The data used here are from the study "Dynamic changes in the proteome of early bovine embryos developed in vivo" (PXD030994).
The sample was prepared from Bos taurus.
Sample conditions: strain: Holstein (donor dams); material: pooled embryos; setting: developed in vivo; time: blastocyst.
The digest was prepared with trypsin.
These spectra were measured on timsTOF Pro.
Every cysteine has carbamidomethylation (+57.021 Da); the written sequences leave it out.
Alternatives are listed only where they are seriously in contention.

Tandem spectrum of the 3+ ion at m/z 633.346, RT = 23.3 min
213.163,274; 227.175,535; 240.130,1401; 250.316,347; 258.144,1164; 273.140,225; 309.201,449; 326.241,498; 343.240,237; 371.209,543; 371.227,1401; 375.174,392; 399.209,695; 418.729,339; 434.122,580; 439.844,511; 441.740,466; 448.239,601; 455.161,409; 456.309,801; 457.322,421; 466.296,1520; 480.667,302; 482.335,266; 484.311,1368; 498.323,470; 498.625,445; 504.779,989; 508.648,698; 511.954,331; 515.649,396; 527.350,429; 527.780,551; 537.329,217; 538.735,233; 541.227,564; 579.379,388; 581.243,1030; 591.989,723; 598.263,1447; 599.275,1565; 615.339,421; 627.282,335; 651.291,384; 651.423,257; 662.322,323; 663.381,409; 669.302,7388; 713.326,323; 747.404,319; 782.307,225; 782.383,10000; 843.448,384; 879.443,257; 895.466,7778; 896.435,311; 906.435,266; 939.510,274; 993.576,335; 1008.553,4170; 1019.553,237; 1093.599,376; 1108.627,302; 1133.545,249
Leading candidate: no peptide assigned